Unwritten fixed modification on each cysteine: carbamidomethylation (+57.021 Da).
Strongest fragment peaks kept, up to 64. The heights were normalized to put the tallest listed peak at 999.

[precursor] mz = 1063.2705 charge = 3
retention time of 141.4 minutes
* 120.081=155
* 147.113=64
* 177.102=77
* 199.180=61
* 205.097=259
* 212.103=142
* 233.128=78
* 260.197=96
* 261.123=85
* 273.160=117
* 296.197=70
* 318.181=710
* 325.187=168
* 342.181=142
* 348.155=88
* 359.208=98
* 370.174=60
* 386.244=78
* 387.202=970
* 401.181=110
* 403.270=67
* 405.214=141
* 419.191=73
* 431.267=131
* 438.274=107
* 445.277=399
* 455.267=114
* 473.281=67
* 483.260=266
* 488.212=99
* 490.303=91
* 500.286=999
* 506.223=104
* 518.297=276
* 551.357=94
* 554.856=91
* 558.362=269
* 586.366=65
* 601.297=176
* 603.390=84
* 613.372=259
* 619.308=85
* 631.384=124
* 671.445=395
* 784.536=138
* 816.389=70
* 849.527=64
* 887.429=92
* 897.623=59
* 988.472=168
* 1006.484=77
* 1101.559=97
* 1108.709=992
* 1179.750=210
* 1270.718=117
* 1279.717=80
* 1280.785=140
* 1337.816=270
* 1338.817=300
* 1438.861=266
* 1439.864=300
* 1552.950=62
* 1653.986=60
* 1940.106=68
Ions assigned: 147.113 -> y(1) +K, 260.197 -> y(2) +L, 445.277 -> y(4) +GQ, 558.362 -> y(5) +L, 671.445 -> y(6) +L, 784.536 -> y(7) +I, 1108.709 -> y(10) +PNL, 554.856 -> y(10)(2+), 1179.750 -> y(11) +A, 1280.785 -> y(12) +T, 1337.816 -> y(13) +G, 1438.861 -> y(14) +T, 205.097 -> b(2) +GF, 318.181 -> b(3) +L, 431.267 -> b(4) +I, 518.297 -> b(5) +S, 631.384 -> b(6) +I, 500.286 -> b(5)-H2O, 613.372 -> b(6)-H2O, 177.102 -> a(2), 403.270 -> a(4), 490.303 -> a(5), 603.390 -> a(6), 212.103 -> int PN, 233.128 -> int PY-CO, 261.123 -> int PY, 325.187 -> int PNL, 348.155 -> int PYS, 419.191 -> int PYSA, 438.274 -> int PNLI, 506.223 -> int PYSAS, 551.357 -> int PNLIL, 619.308 -> int PYSASI, 120.081 -> Imm-F, 1338.817 -> y(13) 13C, 1439.864 -> y(14) 13C
What it could be: {"GFLISIPYSASIGGTATLTGTAPNLILLGQLK": 0.99}
Modified residues: none
Precursor error: -0.2 ppm
Intensity explained: 69%
Observed mass: 3186.790 Da

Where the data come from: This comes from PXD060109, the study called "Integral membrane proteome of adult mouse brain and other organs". The sample material stems from Mus musculus. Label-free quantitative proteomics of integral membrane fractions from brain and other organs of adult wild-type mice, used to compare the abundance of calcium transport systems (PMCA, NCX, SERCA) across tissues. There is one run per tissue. Conditions of this sample: genotype: wild type; material: kidney; extract: integral membrane fraction (carbonate-extracted); time: adult. Enzymatic digestion was performed using trypsin.